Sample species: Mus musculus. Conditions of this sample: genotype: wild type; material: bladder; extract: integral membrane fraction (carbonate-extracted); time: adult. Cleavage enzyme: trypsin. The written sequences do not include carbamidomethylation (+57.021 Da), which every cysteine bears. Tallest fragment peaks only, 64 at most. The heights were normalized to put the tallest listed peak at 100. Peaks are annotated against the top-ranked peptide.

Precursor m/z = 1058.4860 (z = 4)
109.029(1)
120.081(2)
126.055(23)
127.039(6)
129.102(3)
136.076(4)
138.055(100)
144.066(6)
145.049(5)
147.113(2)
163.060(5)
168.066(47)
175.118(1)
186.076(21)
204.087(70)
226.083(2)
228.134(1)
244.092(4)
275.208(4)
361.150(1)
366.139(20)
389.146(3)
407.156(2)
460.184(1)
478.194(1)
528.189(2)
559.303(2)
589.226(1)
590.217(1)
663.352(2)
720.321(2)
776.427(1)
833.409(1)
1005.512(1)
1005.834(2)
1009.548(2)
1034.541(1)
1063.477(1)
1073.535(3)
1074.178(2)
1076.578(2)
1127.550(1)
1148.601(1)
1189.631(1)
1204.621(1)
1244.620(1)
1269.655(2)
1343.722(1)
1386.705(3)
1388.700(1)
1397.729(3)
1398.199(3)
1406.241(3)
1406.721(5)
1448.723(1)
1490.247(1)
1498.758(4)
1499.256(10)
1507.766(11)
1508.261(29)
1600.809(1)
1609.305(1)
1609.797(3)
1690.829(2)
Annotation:
147.11: y1 +K
275.21: y2 +K
663.35: y5 +CID
776.43: y6 +I
1076.58: y9 +TAQ
244.09: b2 +EN
407.16: b3 +Y
478.19: b4 +A
720.32: b6 +EL
833.41: b7 +L
129.10: y1-H2O
226.08: b2-H2O
389.15: b3-H2O
460.18: b4-H2O
589.23: b5-H2O
590.22: b5-NH3
138.06: HexNAc fragment oxonium
144.07: HexNAc fragment oxonium
168.07: HexNAc-2H2O oxonium
186.08: HexNAc-H2O oxonium
204.09: HexNAc oxonium
366.14: HexHexNAc oxonium
528.19: Hex2HexNAc oxonium
1005.51: Y1^3
1507.77: Y1^2
1609.31: Y2^2
228.13: int. NI
120.08: immonium F
136.08: immonium Y
1508.26: Y1^2 13C
1609.80: Y2^2 13C
Matches:
#1 ENYAELLDDGFLKN(HexNAc3Hex5)ITAQICIDKK (90%)
PTMs: an N-glycan of composition HexNAc3Hex5 on N14
Calculated mass: 4229.9183 Da
Precursor mass error: -0.8 ppm
Matched intensity: 77%
Bond coverage: 10 of 23
Organism: Mus musculus
Measured neutral mass: 4229.915 Da